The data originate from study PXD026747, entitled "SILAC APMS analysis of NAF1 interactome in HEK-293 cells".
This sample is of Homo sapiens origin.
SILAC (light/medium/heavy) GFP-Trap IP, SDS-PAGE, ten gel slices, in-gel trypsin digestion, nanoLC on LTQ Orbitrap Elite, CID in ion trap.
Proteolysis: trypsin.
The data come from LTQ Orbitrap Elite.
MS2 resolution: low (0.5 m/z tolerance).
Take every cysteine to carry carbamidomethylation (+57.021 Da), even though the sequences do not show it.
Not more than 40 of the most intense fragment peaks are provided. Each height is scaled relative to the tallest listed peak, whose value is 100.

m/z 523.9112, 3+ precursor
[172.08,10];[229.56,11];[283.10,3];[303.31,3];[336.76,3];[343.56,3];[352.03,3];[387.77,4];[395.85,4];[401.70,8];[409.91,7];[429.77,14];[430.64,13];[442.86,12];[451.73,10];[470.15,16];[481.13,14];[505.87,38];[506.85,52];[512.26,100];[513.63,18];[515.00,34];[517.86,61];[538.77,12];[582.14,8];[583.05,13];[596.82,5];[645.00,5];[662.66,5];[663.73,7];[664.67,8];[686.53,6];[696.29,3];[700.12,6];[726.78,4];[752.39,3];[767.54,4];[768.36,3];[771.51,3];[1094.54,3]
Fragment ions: y2(2+) (172.08) | y3(2+) (229.56) | y6(2+) (401.70) | y10(3+) (442.86) | y7(2+) (470.15) | y11(3+) (481.13) | parent-H2O(3+) (517.86) | y8(2+) (538.77) | y9(2+) (582.14) | y10(2+) (663.73) | b11-H2O(2+) (686.53) | b9-H2O (1094.54)
Proposed sequence: ENYSHHTQDDR(+6)R(+6) - very high
PTMs: a heavy SILAC label on R11 and a heavy SILAC label on R12; Theoretical neutral mass: 1568.7119 Da; Matched intensity: 31%; Backbone bonds with an ion: 8 of 11; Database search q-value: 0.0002; Precursor neutral mass: 1568.712 Da; Order not shown by the fragments: T7-D9